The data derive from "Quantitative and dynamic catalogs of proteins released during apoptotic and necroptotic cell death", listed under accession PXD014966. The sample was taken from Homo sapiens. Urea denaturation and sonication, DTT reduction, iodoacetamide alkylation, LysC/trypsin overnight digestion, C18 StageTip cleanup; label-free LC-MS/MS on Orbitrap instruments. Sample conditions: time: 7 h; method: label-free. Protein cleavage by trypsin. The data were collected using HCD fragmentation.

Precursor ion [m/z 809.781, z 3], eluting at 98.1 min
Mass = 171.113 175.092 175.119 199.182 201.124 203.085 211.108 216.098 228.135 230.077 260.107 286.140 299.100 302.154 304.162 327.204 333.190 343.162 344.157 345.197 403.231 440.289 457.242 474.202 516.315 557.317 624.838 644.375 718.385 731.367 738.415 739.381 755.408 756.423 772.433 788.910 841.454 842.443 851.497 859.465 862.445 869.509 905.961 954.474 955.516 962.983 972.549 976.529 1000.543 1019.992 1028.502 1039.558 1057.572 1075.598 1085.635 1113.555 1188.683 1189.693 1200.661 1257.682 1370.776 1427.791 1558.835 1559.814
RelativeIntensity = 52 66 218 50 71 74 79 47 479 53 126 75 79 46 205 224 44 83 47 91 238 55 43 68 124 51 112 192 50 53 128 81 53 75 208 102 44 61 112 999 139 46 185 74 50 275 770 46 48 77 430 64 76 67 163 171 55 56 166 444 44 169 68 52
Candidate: VQVLTAGSLMGLGDIISQQLVER
Estimated probability: 0.99
Mods: none; Formula: C105H183N29O34S; Intensity explained: 69%; Backbone bonds with an ion: 18 of 22; Precursor neutral mass: 2426.321 Da; Residues the ladder does not order: V1-Q2, T5-S8
Annotation:
mz,ion
171.113,internal GL
175.119,y1+
201.124,internal SL
211.108,b2-NH3+
216.098,internal SQ
228.135,b2+
286.140,internal LGD
302.154,internal LMG
304.162,y2+
327.204,b3+
343.162,internal GLGD
344.157,internal SQQ
403.231,y3+
440.289,b4+
457.242,internal ISQQ
516.315,y4+
644.375,y5+
738.415,b8-H2O+
755.408,y6-NH3+
756.423,b8+
772.433,y6+
841.454,y7-H2O+
842.443,y7-NH3+
851.497,b9-H2O+
859.465,y7+
869.509,b9+
955.516,y8-NH3+
972.549,y8+
1000.543,b10+
1039.558,b11-H2O+
1057.572,b11+
1085.635,y9+
1200.661,y10+
1257.682,y11+
1370.776,y12+
1427.791,y13+
1558.835,y14+